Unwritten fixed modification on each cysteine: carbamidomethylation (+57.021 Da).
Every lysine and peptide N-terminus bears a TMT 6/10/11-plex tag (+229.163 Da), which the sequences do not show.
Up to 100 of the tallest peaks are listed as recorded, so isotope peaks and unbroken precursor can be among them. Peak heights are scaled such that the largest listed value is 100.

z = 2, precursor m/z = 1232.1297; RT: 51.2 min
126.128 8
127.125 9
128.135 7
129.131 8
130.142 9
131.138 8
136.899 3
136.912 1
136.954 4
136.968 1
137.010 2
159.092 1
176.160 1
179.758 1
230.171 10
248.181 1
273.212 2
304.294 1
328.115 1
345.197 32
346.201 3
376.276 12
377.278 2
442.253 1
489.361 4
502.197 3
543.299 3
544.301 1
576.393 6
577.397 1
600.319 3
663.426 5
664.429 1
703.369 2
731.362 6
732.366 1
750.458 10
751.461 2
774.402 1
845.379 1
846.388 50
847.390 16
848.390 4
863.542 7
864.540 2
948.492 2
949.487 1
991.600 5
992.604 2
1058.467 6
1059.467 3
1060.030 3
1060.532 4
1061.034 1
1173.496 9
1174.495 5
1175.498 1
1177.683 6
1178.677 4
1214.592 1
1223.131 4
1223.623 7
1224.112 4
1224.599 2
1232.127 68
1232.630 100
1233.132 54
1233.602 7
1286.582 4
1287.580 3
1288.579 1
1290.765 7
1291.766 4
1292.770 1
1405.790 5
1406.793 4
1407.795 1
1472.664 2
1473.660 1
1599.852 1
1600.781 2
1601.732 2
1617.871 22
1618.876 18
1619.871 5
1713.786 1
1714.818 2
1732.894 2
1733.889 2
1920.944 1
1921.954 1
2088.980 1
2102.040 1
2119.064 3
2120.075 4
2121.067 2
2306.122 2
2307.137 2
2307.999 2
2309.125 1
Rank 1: DPTGMDPDDIWQLSSSLK
Certainty: 99%
Modifications: only the fixed ones
Molecular formula: C102[13C]8H173N23[15N]2O36S
Calculated mass: 2462.2405 Da
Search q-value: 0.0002
Precursor neutral mass: 2462.245 Da
Stretches of unproven order: P7-D8
Ion assignments: 126.128 = reporter ion, 127.125 = reporter ion, 128.135 = reporter ion, 129.131 = reporter ion, 130.142 = reporter ion, 131.138 = reporter ion, 159.092 = W immonium, 230.171 = cleaved tag, 328.115 = int. DPD, 345.197 = b(1), 346.201 = b(1) iso1, 376.276 = y(1), 377.278 = y(1) iso1, 442.253 = b(2), 489.361 = y(2), 502.197 = int. PTGMD, 543.299 = b(3), 544.301 = b(3) iso1, 576.393 = y(3), 577.397 = y(3) iso1, 600.319 = b(4), 663.426 = y(4), 664.429 = y(4) iso1, 703.369 = a(5), 731.362 = b(5), 732.366 = b(5) iso1, 750.458 = y(5), 751.461 = y(5) iso1, 846.388 = b(6), 847.390 = b(6) iso1, 848.390 = b(6) iso2, 863.542 = y(6), 864.540 = y(6) iso1, 991.600 = y(7), 992.604 = y(7) iso1, 1058.467 = b(8), 1059.467 = b(8) iso1, 1060.030 = y(17)^2+, 1060.532 = y(17)^2+ iso1, 1061.034 = y(17)^2+ iso2, 1173.496 = b(9), 1174.495 = b(9) iso1, 1175.498 = b(9) iso2, 1177.683 = y(8), 1178.677 = y(8) iso1, 1223.131 = precursor-18^2+, 1223.623 = precursor-17^2+, 1232.127 = precursor^2+, 1232.630 = precursor^2+ iso1, 1233.132 = precursor^2+ iso2, 1286.582 = b(10), 1287.580 = b(10) iso1, 1288.579 = b(10) iso2, 1290.765 = y(9), 1291.766 = y(9) iso1, 1292.770 = y(9) iso2, 1405.790 = y(10), 1406.793 = y(10) iso1, 1407.795 = y(10) iso2, 1472.664 = b(11), 1473.660 = b(11) iso1, 1599.852 = y(12)-18, 1617.871 = y(12), 1618.876 = y(12) iso1, 1619.871 = y(12) iso2, 1732.894 = y(13), 1733.889 = y(13) iso1, 2102.040 = y(17)-17, 2119.064 = y(17), 2120.075 = y(17) iso1, 2121.067 = y(17) iso2

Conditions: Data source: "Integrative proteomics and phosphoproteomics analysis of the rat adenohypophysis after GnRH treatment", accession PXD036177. The sample comes from Rattus norvegicus. Proteins were proteolysed with trypsin. Fragmentation: HCD; instrument: Q Exactive HF.